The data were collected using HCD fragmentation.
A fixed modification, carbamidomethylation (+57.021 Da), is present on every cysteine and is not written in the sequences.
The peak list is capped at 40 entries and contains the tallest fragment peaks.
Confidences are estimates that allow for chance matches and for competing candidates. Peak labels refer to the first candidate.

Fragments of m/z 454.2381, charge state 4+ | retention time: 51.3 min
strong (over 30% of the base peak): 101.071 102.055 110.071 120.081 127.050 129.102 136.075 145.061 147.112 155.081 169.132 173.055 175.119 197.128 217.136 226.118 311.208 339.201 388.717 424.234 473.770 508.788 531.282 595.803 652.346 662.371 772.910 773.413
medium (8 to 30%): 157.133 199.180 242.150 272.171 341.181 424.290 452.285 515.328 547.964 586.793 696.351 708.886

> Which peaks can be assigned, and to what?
[(175.119, "y1"), (272.171, "y2"), (388.717, "y6(2+)"), (424.234, "y7(2+)"), (473.770, "y8(2+)"), (531.282, "y9(2+)"), (595.803, "y10(2+)"), (652.346, "y11(2+)"), (708.886, "y12(2+)"), (772.910, "y14(2+)"), (547.964, "y15(3+)"), (173.055, "b2"), (586.793, "y10-H2O(2+)"), (145.061, "a2"), (155.081, "int. PG"), (226.118, "int. PGA"), (242.150, "int. GAL"), (339.201, "int. PGAL"), (452.285, "int. PGALL"), (102.055, "immonium E"), (110.071, "immonium H"), (773.413, "y14(2+)+i")]

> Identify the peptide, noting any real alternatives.
#1 GDPGALLEDVAHNPRPR - confident, 99%

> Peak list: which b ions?
b2.

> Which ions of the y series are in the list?
y1, y2, y6, y7, y8, y9, y10, y11, y12, y14 and y15.